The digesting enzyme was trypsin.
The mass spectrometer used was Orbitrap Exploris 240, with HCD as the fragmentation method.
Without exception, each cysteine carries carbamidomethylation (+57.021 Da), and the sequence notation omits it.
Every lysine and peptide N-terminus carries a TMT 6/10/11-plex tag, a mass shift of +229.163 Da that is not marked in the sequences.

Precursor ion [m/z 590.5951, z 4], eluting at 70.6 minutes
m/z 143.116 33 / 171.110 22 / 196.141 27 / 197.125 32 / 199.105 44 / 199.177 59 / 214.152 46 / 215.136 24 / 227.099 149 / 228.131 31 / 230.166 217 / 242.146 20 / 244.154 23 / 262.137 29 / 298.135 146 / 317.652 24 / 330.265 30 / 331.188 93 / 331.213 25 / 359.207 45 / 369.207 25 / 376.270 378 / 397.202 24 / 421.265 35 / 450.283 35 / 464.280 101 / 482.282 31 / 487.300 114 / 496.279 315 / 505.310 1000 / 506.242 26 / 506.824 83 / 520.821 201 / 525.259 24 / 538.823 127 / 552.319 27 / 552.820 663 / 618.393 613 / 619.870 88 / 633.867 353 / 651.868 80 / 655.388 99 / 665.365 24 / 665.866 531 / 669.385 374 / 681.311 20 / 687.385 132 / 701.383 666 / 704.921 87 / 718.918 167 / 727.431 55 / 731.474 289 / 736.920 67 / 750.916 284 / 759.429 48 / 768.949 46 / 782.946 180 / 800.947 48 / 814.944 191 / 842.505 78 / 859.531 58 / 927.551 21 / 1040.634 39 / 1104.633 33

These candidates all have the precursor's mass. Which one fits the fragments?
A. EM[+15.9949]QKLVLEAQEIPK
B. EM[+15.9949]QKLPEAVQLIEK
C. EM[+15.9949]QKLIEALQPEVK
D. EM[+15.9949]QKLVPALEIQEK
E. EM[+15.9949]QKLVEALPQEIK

Option B. Matched b and y ions stand at 6 for A, 14 for B, 6 for C, 7 for D and 7 for E.

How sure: 99%
What each peak is: 376.270 -> y(1) | 505.310 -> y(2) | 618.393 -> y(3) | 731.474 -> y(4) | 859.531 -> y(5) | 359.207 -> b(1) | 506.242 -> b(2) | 496.279 -> b(4)++ | 1104.633 -> b(5) | 552.820 -> b(5)++ | 665.866 -> b(7)++ | 701.383 -> b(8)++ | 750.916 -> b(9)++ | 814.944 -> b(10)++ | 487.300 -> y(2)-H2O | 244.154 -> y(2)-H2O++ | 842.505 -> y(5)-NH3 | 421.265 -> y(5)-H2O++ | 927.551 -> b(4)-CH4SO | 1040.634 -> b(5)-CH4SO | 331.213 -> a(1) | 143.116 -> internal AV-CO | 171.110 -> internal AV | 199.105 -> internal PE-CO | 214.152 -> internal QL-CO | 227.099 -> internal PE | 228.131 -> internal VQ | 242.146 -> internal QL | 298.135 -> internal PEA | 397.202 -> internal PEAV | 525.259 -> internal PEAVQ | 230.166 -> intact tag